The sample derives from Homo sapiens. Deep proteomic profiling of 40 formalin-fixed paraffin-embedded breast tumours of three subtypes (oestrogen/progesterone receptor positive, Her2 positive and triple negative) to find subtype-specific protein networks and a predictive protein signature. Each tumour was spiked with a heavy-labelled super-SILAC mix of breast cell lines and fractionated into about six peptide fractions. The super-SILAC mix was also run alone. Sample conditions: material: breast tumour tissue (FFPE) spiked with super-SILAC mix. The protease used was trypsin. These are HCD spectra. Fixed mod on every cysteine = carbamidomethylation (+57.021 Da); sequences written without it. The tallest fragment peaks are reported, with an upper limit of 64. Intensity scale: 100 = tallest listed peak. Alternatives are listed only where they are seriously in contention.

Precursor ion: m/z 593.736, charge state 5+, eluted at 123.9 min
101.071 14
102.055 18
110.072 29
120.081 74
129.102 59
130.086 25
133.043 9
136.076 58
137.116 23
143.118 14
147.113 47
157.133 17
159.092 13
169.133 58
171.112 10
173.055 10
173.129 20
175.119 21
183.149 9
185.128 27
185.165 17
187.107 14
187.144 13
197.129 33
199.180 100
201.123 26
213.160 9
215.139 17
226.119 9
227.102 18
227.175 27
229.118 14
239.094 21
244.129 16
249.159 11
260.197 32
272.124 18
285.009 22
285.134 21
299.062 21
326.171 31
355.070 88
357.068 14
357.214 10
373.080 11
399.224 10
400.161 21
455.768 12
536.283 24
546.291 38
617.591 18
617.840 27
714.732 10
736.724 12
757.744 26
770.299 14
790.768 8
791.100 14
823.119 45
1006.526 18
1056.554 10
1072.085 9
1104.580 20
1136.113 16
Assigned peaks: 102.06: imm E, 129.10: y1-H2O, 130.09: y1-NH3, 147.11: y1, 199.18: a2, 227.18: b2, 260.20: y2, 272.12: internal DGV, 326.17: internal PVE, 399.22: b4, 714.73: y18 3+, 757.74: y19 3+, 790.77: y20 3+, 791.10: y20 3+ M+1, 823.12: y21 3+, 1136.11: y19 2+
Assignment: IIDGVPVEITEKETREERIITGPEIK, high, 90%
PTMs: none
Calculated monoisotopic mass: 2963.6179 Da
Explained intensity: 32%
Backbone bonds with an ion: 8 of 25
Source protein: Periostin (POSTN, Q15063)
Protein's organism: Homo sapiens